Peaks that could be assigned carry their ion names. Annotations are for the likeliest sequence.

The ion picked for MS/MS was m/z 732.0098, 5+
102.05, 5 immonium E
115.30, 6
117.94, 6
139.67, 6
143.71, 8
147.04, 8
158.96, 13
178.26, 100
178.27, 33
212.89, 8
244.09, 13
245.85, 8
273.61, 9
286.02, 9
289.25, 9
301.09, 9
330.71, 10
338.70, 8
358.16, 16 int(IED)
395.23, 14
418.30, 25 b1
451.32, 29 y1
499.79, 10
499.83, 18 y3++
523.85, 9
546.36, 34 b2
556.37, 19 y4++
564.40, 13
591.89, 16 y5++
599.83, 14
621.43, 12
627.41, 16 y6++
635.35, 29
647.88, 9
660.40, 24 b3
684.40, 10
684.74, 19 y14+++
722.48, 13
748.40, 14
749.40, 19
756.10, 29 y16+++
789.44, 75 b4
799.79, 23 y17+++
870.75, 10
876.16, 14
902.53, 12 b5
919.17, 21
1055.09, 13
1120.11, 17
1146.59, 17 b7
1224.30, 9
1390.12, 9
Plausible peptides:
- (+304.21)-LQNEIEDLMVDVERSNAAAAALDK(+304.21)K(+304.21) (99%)
Modified residues: a TMTpro tag on the N-terminus, a TMTpro tag on K24 and a TMTpro tag on K25
Calculated monoisotopic mass: 3655.0072 Da
Error: +1.5 ppm
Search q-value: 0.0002

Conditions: Source species: Mus musculus. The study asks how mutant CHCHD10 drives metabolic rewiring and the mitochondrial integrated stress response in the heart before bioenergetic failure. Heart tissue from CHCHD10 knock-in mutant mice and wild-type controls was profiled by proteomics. Experimental condition: material: heart. The peptides result from digestion with trypsin. Setup: Orbitrap Fusion Lumos, HCD.